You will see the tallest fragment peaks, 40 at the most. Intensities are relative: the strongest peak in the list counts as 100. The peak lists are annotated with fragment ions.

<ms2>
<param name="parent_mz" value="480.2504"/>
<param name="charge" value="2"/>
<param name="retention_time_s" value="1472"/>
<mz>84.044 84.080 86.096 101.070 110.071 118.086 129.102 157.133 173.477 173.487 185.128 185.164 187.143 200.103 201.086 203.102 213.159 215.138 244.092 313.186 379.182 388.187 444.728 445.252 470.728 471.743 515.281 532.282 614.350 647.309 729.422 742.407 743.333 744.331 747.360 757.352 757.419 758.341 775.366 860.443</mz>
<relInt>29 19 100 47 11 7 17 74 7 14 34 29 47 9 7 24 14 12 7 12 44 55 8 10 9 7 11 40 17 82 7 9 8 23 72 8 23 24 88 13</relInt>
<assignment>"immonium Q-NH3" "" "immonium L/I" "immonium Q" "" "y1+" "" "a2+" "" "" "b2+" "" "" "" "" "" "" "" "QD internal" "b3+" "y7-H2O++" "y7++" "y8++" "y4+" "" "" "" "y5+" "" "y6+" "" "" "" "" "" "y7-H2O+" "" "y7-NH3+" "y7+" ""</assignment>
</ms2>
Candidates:
1. ALQDSNRGV (prob. 99%)
Formula: C38H66N14O15
Monoisotopic mass: 958.4832 Da
Error: +3.2 ppm
Matched intensity: 62%
Bond coverage: 6 of 8
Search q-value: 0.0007
Protein match: Stalled ribosome sensor GCN1 (GCN1, Q92616)
Location: 2355-2363
Taxon: Homo sapiens
Measured neutral mass: 958.486 Da
Order taken from the database: N6-G8

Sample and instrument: Sample organism: Homo sapiens. Experimental condition: run type: fraction series; strain: SK-N-MC expressing HLA-A*02:01; material: cells; health: Ewing sarcoma; treatment: interferon gamma; dose: 100 IU/mL; time: 24 h; extract: HLA class I peptides (bb7.2 immunoprecipitation); fraction: 8. These are peptides measured without any protease digest. Instrument: Orbitrap Fusion, HCD.